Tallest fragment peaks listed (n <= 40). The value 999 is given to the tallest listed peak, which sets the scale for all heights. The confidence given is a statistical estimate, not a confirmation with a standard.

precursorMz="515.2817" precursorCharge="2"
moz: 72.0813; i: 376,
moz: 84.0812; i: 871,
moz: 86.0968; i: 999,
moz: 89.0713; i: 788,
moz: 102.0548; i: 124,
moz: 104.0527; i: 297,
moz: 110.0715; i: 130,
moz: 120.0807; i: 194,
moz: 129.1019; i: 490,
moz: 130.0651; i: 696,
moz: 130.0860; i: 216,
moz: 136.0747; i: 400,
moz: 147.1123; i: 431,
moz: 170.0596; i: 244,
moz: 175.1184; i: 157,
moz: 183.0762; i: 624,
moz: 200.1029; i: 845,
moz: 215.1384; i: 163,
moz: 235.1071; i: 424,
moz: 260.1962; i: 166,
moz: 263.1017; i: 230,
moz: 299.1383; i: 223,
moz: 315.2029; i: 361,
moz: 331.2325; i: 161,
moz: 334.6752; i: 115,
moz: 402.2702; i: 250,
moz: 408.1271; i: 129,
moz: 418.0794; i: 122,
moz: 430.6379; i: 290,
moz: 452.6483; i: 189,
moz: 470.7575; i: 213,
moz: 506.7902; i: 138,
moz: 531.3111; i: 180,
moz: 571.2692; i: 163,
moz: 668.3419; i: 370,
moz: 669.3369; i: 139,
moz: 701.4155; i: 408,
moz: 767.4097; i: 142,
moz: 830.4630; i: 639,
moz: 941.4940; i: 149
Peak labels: 147.1123 = y(1), 260.1962 = y(2), 331.2325 = y(3), 402.2702 = y(4), 531.3111 = y(5), 701.4155 = y(7), 830.4630 = y(8), 200.1029 = b(2), 129.1019 = y(1)-H2O, 130.0860 = y(1)-NH3, 941.4940 = y(9)-NH3, 470.7575 = y(9)-H2O++, 183.0762 = b(2)-NH3, 84.0812 = Imm-K-NH3, 86.0968 = Imm-L/I, 102.0548 = Imm-E
Proposed peptides:
#1 AQEGLEAAIK, confident, 99%
Error: -1.3 ppm; Intensity explained: 51%; Backbone bonds with an ion: 7 of 9; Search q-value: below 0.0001; From protein: Methylisocitrate lyase (BATR1942_10365, A0ABM5LYM6)

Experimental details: Sample origin: Bacillus atrophaeus ATCC 9372. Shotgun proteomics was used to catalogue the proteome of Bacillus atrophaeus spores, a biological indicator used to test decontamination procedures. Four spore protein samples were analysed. Conditions of this sample: strain: ATCC 9372; material: spores; extract: SDS-PAGE single band, trypsin digest. Peptides were generated by digestion with trypsin. Acquisition was done on Q Exactive HF.